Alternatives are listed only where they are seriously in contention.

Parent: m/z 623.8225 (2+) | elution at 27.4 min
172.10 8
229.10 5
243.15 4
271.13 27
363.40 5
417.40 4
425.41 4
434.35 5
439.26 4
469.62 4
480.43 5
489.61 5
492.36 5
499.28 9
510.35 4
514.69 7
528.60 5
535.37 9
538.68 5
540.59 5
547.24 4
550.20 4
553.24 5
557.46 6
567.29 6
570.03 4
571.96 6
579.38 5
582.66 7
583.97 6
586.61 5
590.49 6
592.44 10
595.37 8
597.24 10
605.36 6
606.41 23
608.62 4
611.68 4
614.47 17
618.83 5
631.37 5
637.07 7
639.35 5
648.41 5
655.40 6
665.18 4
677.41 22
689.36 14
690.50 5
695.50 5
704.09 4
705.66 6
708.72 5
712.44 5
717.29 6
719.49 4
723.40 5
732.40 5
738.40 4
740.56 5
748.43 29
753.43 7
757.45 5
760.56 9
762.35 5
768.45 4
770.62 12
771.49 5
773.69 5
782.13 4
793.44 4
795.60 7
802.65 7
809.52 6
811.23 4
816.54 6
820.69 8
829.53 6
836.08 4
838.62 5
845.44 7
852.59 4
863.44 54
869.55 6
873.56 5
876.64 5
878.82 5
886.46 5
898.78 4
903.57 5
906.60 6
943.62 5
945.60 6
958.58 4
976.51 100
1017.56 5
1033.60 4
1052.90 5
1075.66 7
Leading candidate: NGVLDAAATASTR (confidence 0.99)
PTMs: none; Theoretical neutral mass: 1245.6313 Da; Share of listed intensity explained: 39%; Backbone bonds with an ion: 8 of 12; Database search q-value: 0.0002; Residues whose order the peaks leave open: N1-G2, A10-R13
Peaks accounted for: b2 (172.10); a3 (243.15); b3 (271.13); y4 (434.35); b5 (499.28); y5 (535.37); y6 (606.41); y7 (677.41); b8 (712.44); y8 (748.43); y9-H2O (845.44); y9 (863.44); y10 (976.51); y11 (1075.66)

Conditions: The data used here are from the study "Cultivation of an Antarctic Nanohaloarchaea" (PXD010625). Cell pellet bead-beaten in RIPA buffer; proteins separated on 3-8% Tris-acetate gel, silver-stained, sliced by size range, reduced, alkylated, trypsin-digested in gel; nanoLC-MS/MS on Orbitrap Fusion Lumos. Sample conditions: run type: fraction series; organism: Candidatus Nanohaloarchaeum antarcticus with Halorubrum lacusprofundi (enrichment co-culture); material: cells (whole cell protein extract); extract: SDS-PAGE gel slice, in-gel trypsin digest; fraction: gel slice 95-175 kDa. Enzymatic digestion was performed using trypsin. These spectra were measured on Orbitrap Fusion Lumos. MS2 resolution: low (0.5 m/z tolerance).